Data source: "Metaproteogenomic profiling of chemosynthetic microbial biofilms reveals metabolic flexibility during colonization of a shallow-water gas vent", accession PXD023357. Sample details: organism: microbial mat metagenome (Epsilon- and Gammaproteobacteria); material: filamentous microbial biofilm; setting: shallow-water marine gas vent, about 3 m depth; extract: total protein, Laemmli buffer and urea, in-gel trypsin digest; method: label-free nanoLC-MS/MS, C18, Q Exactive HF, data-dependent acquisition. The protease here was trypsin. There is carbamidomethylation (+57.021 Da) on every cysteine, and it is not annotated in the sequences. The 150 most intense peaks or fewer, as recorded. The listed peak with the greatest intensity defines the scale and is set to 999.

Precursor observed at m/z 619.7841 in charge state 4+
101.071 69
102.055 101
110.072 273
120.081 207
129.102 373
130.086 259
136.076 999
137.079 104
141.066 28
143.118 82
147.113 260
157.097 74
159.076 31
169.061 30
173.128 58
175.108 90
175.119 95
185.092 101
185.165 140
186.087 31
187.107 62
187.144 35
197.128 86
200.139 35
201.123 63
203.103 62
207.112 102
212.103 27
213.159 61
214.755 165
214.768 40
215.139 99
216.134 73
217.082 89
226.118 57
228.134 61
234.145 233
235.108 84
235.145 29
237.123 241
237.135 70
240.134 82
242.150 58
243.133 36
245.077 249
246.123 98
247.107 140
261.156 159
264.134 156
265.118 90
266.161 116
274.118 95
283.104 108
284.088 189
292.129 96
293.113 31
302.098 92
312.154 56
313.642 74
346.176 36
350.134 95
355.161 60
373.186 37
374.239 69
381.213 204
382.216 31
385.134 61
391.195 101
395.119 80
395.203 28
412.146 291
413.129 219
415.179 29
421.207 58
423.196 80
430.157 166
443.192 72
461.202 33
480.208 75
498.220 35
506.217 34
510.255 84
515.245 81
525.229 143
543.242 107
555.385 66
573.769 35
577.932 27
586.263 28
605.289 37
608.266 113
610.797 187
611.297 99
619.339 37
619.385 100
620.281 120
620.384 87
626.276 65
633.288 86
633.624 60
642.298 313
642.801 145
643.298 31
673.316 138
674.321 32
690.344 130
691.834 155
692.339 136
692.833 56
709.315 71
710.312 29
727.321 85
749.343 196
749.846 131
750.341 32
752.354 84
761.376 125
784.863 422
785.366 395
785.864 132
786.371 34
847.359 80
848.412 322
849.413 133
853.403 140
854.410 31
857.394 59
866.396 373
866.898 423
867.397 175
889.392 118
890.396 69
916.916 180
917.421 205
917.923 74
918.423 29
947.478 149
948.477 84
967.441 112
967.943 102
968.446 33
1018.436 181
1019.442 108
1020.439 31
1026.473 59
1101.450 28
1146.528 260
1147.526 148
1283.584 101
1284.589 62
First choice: unknown